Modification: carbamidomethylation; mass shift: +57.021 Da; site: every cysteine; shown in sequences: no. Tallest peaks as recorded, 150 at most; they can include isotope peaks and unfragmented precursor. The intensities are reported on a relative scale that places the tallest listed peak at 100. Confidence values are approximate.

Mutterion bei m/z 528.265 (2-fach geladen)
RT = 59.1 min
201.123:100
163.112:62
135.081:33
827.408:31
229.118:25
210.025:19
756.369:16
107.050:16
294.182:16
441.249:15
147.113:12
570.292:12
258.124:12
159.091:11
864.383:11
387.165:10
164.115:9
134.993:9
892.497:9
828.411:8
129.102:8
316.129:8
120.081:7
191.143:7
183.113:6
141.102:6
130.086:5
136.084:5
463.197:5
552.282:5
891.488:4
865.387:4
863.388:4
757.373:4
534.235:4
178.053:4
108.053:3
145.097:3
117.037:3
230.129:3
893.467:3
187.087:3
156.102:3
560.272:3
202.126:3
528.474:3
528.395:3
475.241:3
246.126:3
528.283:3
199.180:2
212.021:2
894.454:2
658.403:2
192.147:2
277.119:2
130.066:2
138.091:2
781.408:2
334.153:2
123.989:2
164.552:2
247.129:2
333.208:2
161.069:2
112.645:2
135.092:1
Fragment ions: 147.113 [y1] | 294.182 [y2] | 441.249 [y3] | 570.292 [y4] | 756.369 [y5] | 827.408 [y6] | 229.118 [b2] | 129.102 [y1-18] | 130.086 [y1-17] | 552.282 [y4-18] | 201.123 [a2] | 230.129 [int AW-28] | 258.124 [int AW] | 277.119 [int EF] | 316.129 [int WE] | 387.165 [int AWE] | 463.197 [int WEF] | 534.235 [int AWEF] | 120.081 [imm(F)] | 159.091 [imm(W)] | 202.126 [a2 isotope] | 757.373 [y5 isotope] | 828.411 [y6 isotope]
Best candidate: DLAWEFFK
Confidence in the match: 99%
Modifications: none
Cleavages seen: 6 of 7
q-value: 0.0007
Neutral mass: 1054.515 Da
Residues whose order the peaks leave open: D1-L2

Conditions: The peptides result from digestion with trypsin. Note that the data were acquired on Q Exactive with HCD fragmentation.